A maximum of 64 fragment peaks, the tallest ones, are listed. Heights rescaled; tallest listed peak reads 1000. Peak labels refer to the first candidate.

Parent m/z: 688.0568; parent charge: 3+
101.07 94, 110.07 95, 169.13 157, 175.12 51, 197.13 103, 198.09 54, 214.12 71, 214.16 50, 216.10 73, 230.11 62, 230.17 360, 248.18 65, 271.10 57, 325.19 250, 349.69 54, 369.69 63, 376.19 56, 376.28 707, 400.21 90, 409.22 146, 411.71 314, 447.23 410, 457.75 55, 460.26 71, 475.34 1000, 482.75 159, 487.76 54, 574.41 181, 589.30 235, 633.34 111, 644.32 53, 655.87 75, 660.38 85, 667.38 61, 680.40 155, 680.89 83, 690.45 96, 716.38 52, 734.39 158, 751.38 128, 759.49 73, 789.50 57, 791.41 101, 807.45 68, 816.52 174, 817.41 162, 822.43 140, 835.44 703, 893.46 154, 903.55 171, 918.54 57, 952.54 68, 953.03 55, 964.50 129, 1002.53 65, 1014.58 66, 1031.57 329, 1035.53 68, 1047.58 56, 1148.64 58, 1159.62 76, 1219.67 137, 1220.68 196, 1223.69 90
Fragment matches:
mz,ion
101.07,immonium Q
169.13,int PV-CO
197.13,int PV
198.09,int NT-H2O
214.12,int NV
216.10,int NT
230.17,cleaved tag
325.19,int PVQ
376.28,y1
475.34,y2
574.41,y3
633.34,b4
716.38,b5-H2O
734.39,b5
759.49,y5
816.52,y6
835.44,b6
903.55,y7
1014.58,y8-NH3
1031.57,b8
1159.62,b9
First choice: (tmt)-SNTTTTPVQSGANVVK(tmt)
ID confidence: very strong, 99%
Mods: a TMT 6/10/11-plex tag on the N-terminus and a TMT 6/10/11-plex tag on K16
Molecular formula: C82[13C]8H154N22[15N]2O30
Theoretical neutral mass: 2061.1472 Da
Precursor mass error: +0.7 ppm
Explained intensity: 53%
Bond coverage: 10 of 15
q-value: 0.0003
From protein: Sp2 transcription factor (Sp2, A0ABK0LHR3)
Location: 210-225
Protein's organism: Rattus norvegicus
Order taken from the database: S1-T4, P7-V8, A12-N13

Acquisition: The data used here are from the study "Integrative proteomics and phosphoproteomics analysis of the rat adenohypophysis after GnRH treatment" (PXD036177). The sample was prepared from Rattus norvegicus. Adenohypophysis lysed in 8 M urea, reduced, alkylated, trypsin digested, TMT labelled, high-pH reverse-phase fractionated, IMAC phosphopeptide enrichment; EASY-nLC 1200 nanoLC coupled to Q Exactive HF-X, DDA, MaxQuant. Recorded for this sample: material: adenohypophysis; multiplexed conditions: negative control and GnRH (gonadorelin) treated. Enzyme: trypsin. The fragmentation method was HCD.